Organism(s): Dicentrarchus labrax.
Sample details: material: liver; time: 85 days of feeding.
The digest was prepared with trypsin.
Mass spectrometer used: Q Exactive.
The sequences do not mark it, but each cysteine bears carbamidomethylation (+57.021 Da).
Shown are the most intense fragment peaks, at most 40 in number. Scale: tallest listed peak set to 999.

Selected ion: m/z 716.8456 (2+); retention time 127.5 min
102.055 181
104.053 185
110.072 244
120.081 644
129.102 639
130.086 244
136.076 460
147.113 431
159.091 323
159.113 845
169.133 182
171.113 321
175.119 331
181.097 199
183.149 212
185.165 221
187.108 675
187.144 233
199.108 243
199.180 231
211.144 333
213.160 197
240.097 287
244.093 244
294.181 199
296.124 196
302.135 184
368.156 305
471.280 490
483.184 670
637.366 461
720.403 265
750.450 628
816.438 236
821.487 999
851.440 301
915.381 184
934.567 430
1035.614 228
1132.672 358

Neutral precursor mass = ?
1431.677 Da, obtained as 2 × (m/z − 1.00728).

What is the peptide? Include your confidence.
[-17.0265]-QQQDVMGFLAANK
Estimated probability: 99%

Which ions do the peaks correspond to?
147.113 y1, 720.403 y7, 851.440 y8, 240.097 b2, 368.156 b3, 483.184 b4, 129.102 y1-H2O, 130.086 y1-NH3, 104.053 immonium M, 120.081 immonium F

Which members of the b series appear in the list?
b2, b3 and b4.